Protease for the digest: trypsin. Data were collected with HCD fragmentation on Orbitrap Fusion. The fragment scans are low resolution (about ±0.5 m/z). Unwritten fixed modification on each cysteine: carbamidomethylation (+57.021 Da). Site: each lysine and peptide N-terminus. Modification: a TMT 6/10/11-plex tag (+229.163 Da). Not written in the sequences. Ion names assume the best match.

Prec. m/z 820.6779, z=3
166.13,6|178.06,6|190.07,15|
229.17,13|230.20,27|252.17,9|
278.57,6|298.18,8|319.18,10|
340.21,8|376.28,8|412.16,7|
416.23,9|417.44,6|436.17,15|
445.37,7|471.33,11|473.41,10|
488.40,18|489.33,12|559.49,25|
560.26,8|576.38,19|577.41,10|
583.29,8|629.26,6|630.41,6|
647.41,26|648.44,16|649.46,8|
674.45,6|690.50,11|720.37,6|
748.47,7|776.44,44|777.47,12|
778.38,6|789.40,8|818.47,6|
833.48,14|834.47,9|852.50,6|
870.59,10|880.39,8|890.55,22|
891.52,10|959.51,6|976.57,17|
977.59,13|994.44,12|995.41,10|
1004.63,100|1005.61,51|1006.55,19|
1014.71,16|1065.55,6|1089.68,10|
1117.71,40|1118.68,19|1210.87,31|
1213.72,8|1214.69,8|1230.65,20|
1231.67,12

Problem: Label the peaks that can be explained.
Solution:
166.13: y(1)
488.40: y(4)
648.44: y(5)
576.38: b(2)
647.41: b(3)
833.48: b(5)
890.55: b(6)
1004.63: b(7)
1117.71: b(8)
471.33: y(4)-NH3
1213.72: b(9)-NH3
748.47: a(4)
976.57: a(7)
1089.68: a(8)
1230.65: b(9) or y(9)
577.41: b(2) 13C
649.46: y(5) 13C
834.47: b(5) 13C
891.52: b(6) 13C
1005.61: b(7) 13C
1118.68: b(8) 13C

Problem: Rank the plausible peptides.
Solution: WCAEGGNLICCDFCHNAF
Est. probability: 99%

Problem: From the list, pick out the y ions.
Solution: y1, y4 and y5.

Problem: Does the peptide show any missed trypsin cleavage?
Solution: No missed sites.

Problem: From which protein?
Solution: Transcriptional regulator ATRX (ATRX, P46100), residues 222 to 239.